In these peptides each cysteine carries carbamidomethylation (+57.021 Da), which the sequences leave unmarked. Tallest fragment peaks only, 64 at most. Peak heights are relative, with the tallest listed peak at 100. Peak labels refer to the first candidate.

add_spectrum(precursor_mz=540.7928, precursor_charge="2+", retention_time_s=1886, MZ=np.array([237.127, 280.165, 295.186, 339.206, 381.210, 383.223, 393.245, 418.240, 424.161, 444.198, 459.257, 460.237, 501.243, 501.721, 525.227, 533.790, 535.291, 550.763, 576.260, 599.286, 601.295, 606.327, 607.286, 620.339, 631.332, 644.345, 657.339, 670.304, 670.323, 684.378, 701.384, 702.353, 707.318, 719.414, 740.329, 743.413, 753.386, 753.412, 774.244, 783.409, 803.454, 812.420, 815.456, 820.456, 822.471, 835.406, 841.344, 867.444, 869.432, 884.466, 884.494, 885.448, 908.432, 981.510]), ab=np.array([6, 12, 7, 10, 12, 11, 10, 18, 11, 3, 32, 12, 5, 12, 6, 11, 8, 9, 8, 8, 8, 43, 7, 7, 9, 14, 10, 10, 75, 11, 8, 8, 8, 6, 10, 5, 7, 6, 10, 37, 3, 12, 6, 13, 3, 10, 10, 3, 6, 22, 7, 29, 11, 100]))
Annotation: b3-18 at 280.165; y3 at 381.210; y5-64 at 535.291; y5 at 599.286; y6-64 at 606.327; y6 at 670.323; y7-64 at 719.414; y7 at 783.409; y8-64 at 820.456; y9 at 981.510
Leading candidate: VPTLAAM(ox)AYK 99%
Modified residues: oxidation on M7
Chemical formula: C49H81N11O14S
Theoretical neutral mass: 1079.5685 Da
Precursor mass error: +2.3 ppm
Share of listed intensity explained: 42%
Bond coverage: 5 of 9
Protein: Citrate synthase (gltA, Q57CZ1)
Position in protein: 169-178
Observed mass: 1079.571 Da
Residues whose order the peaks leave open: P2-T3, A6-M7, A8-K10

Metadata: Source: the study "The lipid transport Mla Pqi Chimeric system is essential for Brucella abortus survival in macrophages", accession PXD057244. Sample organism: Brucella abortus. Recorded for this sample: material: cell lysate; extract: Strep-tag affinity pull-down of MpcA (MagStrep XT beads). The proteins were cleaved with trypsin. Data acquired on timsTOF Pro.